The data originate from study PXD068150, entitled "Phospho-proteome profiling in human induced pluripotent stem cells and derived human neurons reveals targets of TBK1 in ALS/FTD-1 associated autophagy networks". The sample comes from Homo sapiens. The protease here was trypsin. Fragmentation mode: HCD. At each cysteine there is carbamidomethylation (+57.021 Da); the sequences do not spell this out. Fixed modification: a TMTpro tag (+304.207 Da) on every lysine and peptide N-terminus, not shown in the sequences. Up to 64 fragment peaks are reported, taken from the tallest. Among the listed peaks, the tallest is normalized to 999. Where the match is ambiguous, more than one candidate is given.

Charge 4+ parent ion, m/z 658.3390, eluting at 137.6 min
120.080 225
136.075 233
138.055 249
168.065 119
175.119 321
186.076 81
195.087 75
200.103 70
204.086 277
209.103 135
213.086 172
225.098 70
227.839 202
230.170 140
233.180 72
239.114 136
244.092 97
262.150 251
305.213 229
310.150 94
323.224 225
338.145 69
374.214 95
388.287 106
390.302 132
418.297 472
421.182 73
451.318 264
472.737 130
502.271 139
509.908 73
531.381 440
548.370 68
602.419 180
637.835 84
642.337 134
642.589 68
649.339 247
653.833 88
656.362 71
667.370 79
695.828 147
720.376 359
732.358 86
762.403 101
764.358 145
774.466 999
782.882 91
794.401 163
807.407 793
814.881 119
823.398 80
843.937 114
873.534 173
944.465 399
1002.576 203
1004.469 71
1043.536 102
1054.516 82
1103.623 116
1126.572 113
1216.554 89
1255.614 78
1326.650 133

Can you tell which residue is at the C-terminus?
The residue is arginine (R).

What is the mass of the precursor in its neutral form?
First m/z − 1.00728, then × 4: 2629.327 Da.

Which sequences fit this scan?
#1 ILAGDVETHAEM[+15.9949]VHSAFQAQR 99%

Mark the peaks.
[(175.119, "y1+"), (374.214, "y3+"), (502.271, "y4+"), (649.339, "y5+"), (720.376, "y6+"), (807.407, "y7+"), (944.465, "y8+"), (472.737, "y8++"), (1043.536, "y9+"), (695.828, "y12++"), (764.358, "y13++"), (509.908, "y13+++"), (814.881, "y14++"), (418.297, "b1+"), (531.381, "b2+"), (602.419, "b3+"), (774.466, "b5+"), (873.534, "b6+"), (1002.576, "b7+"), (1103.623, "b8+"), (656.362, "b10++"), (794.401, "b12++"), (843.937, "b13++"), (1126.572, "y10-CH4SO+"), (1255.614, "y11-CH4SO+"), (1326.650, "y12-CH4SO+"), (732.358, "y13-CH4SO++"), (782.882, "y14-CH4SO++"), (390.302, "a1+"), (642.337, "precursor-CH4SO++++"), (653.833, "precursor-H2O++++"), (200.103, "internal QA"), (209.103, "internal HA"), (225.098, "internal HS"), (239.114, "internal TH"), (244.092, "internal AGD"), (310.150, "internal THA"), (338.145, "internal HAE"), (120.080, "F immonium"), (305.213, "intact tag"), (642.589, "precursor-CH4SO++++ 13C")]

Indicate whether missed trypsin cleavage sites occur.
Count: 0.

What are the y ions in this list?
y1, y3, y4, y5, y6, y7, y8, y9, y12, y13 and y14.